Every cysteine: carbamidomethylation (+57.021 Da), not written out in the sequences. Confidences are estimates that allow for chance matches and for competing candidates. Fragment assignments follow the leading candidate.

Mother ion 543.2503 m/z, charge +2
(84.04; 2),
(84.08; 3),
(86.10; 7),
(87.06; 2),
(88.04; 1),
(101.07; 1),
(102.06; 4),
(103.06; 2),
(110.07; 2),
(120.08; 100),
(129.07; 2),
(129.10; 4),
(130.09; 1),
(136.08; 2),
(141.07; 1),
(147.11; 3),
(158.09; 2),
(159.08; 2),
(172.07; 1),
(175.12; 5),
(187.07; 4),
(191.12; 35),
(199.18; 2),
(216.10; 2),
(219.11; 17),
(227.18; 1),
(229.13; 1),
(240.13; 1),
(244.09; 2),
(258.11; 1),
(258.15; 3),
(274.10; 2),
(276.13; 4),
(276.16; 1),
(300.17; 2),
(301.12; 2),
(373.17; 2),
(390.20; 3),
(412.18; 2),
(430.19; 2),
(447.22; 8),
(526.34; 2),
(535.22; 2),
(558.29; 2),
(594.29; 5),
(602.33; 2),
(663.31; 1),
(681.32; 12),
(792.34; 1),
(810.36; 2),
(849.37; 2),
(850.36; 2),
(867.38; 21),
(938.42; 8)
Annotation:
  147.11 y1
  276.16 y2
  390.20 y3
  447.22 y4
  594.29 y5
  681.32 y6
  810.36 y7
  867.38 y8
  938.42 y9
  219.11 b2
  276.13 b3
  129.10 y1-H2O
  130.09 y1-NH3
  258.15 y2-H2O
  373.17 y3-NH3
  430.19 y4-NH3
  663.31 y6-H2O
  849.37 y8-H2O
  850.36 y8-NH3
  792.34 b8-H2O
  191.12 a2
  101.07 AG-CO internal
  129.07 AG internal
  159.08 GE-CO internal
  172.07 GN internal
  187.07 GE internal
  216.10 NE-CO internal
  244.09 NE internal
  258.11 AGE internal
  274.10 GES internal
  301.12 GNE internal
  84.04 immonium E-H2O
  84.08 immonium K-NH3
  87.06 immonium N
  102.06 immonium E
  120.08 immonium F
Match: FAGESFGNEK
Assignment confidence: 0.99
Mods: none
Mass error: +3.2 ppm
Share of listed intensity explained: 87%
Bond coverage: 9 of 9
Measured neutral mass: 1084.486 Da
Order not fixed by the main ion series: none

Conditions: enzyme=trypsin. Method used for fragmentation: HCD.